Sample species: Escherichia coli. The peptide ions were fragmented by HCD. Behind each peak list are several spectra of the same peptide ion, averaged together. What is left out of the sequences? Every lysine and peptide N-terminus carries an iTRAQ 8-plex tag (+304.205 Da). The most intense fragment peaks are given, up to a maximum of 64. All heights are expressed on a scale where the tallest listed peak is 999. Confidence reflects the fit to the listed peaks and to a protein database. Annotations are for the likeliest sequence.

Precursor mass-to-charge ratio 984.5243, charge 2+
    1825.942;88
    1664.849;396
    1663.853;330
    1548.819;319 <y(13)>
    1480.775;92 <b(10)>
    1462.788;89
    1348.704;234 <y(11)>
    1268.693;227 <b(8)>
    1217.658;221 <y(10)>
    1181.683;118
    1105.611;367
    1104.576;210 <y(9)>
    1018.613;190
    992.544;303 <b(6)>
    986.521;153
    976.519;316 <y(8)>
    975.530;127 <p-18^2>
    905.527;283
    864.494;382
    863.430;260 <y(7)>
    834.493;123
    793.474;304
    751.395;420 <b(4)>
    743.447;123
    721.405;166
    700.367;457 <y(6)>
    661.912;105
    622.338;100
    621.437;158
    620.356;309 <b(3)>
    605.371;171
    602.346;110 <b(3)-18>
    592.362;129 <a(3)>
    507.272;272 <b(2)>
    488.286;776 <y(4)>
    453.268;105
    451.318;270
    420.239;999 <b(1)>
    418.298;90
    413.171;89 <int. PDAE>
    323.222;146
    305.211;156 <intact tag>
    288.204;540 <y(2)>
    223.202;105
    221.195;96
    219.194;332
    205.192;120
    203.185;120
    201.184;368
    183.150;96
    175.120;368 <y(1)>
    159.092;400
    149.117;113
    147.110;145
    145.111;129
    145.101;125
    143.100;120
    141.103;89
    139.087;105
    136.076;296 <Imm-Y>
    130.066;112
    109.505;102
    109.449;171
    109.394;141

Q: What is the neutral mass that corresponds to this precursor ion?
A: Subtract 1.00728 from the m/z and multiply the result by 2: 1967.034 Da.

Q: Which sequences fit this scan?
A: DSLMLQLYPDAELR, probability 0.99

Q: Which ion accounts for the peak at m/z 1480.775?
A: The identity of the m/z 1480.775 peak is b(10): the first 10 residues (DSLMLQLYPD), charge 1+.